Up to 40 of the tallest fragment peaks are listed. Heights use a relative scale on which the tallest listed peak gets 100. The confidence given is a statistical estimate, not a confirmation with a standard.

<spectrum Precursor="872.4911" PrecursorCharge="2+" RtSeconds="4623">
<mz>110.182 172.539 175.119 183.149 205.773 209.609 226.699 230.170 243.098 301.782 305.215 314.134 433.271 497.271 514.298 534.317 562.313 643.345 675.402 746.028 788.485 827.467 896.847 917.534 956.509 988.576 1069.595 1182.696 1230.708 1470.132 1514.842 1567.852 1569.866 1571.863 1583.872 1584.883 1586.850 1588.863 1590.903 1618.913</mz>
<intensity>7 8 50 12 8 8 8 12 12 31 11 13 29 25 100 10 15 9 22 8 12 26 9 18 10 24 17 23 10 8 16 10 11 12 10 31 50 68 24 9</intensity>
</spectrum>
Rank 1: (tmtpro)-QELLEAIEPLER
ID confidence: high, 99%
Modifications: a TMTpro tag on the N-terminus | Calculated mass: 1742.9739 Da | Bonds covered: 9 of 11 | Stretches of unproven order: P9-E11
Fragment ions: 175.119: y1, 514.298: y4, 643.345: y5, 827.467: y7, 956.509: y8, 1069.595: y9, 1182.696: y10, 433.271: b1, 562.313: b2, 675.402: b3, 788.485: b4, 917.534: b5, 988.576: b6, 1230.708: b8, 1569.866: b11, 497.271: y4-NH3, 534.317: a2, 305.215: intact tag

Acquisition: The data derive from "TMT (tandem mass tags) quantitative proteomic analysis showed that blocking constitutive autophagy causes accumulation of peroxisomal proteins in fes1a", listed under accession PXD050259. The sample was sourced from Arabidopsis thaliana. Sample details: material: seedlings; medium: MS solid medium. The peptides result from digestion with trypsin. Data were collected with HCD fragmentation on Q Exactive HF.